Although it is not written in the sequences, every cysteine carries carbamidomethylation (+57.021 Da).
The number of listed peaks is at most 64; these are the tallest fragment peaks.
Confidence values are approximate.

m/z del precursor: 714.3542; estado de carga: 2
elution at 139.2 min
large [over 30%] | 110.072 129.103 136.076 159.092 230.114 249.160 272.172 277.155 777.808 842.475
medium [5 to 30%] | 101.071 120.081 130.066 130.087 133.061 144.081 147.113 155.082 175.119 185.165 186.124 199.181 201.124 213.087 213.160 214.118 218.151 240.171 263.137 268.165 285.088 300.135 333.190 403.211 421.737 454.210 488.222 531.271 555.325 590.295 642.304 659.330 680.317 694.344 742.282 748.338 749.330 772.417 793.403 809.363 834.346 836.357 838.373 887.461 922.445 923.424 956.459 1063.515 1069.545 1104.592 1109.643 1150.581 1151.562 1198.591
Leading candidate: YIIDGWHAIEPN
Confidence in the match: 0.99
Mods: none
Chemical formula: C67H94N16O19
Calculated monoisotopic mass: 1426.6881 Da
Precursor error: +4.0 ppm
Explained intensity: 35%
Bond coverage: 5 of 11
Protein match: Hydroxyacyl-coenzyme A dehydrogenase, mitochondrial (HADH, A0A8V0XIM8)
Position in protein: 340-351
Protein's organism: Gallus gallus
Fragment ions: y1 (133.061), y2 (230.114), y10 (1151.562), b2 (277.155), b8 (956.459), b9 (1069.545), b10 (1198.591), y2-17 (213.087), a2 (249.160), immonium H (110.072), immonium Y (136.076), immonium W (159.092)

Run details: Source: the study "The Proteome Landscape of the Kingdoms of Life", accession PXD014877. A survey of the proteomes of about 100 taxonomically diverse organisms from all kingdoms of life (bacteria, archaea, protists, fungi, plants, animals), measured with one standardized workflow using a microstructured chromatography column. Eukaryotic digests were split into 8 high-pH reversed-phase fractions, while prokaryotes were measured as single runs. The data are used to compare proteome composition across species and to train peptide property prediction. Conditions of this sample: organism: Gallus gallus; fraction: high-pH fraction 7. The peptides result from digestion with trypsin. Note that the data were acquired on Q Exactive with HCD fragmentation.